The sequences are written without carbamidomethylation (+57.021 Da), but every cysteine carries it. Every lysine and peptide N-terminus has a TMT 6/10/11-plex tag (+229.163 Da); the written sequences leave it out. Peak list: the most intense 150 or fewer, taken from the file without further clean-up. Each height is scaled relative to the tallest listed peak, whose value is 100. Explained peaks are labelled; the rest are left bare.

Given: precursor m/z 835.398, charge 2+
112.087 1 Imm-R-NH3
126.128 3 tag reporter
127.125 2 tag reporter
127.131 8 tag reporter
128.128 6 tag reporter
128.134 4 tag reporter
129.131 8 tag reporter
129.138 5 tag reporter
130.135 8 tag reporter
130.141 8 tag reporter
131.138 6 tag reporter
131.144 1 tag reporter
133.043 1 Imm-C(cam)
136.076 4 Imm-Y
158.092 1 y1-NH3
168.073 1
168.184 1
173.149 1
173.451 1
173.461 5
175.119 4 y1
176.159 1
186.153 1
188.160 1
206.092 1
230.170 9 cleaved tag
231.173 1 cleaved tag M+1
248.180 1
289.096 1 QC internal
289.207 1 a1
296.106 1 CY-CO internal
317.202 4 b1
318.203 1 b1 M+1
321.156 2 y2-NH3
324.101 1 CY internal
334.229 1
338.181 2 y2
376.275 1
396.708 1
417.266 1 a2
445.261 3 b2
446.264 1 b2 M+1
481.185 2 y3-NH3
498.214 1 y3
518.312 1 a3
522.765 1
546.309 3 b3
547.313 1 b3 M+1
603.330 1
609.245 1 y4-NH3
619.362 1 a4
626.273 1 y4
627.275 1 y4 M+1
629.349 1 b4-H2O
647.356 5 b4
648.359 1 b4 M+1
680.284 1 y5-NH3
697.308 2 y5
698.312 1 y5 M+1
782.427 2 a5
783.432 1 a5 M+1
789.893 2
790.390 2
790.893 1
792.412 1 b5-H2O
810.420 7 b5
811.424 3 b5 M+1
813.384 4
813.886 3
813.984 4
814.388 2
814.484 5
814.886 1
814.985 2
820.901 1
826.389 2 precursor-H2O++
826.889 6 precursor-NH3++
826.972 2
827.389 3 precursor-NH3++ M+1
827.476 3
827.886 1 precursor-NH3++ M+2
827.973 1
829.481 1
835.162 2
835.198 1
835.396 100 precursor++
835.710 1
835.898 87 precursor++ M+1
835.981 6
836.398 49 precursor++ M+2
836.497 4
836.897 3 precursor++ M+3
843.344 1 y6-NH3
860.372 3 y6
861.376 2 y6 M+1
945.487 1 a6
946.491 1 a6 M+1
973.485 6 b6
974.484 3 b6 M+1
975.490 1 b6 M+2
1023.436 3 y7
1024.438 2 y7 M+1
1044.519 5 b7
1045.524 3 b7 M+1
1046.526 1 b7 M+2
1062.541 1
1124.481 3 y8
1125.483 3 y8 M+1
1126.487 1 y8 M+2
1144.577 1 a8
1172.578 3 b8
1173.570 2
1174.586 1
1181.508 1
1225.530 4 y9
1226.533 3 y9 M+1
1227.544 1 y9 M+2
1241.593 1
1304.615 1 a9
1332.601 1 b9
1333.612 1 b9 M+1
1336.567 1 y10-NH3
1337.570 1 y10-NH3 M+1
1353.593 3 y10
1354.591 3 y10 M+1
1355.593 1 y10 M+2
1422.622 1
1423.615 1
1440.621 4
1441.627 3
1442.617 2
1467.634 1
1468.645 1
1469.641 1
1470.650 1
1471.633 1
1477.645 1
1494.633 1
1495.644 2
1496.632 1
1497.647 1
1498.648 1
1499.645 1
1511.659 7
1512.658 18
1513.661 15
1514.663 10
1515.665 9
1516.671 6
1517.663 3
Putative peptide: SQTTYYAQCYR
Chance of being right: 99%
Theoretical neutral mass: 1668.7769 Da
Cleavages seen: 10 of 10
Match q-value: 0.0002
Species: Homo sapiens
Residues whose order the peaks leave open: none

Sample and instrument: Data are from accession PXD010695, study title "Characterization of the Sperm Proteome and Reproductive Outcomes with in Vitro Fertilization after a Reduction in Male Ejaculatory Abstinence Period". Sample species: Homo sapiens. Recorded for this sample: material: sperm from semen; clinical group: normal. Cleavage enzyme: trypsin. Acquisition details: instrument Orbitrap Fusion, fragmentation HCD.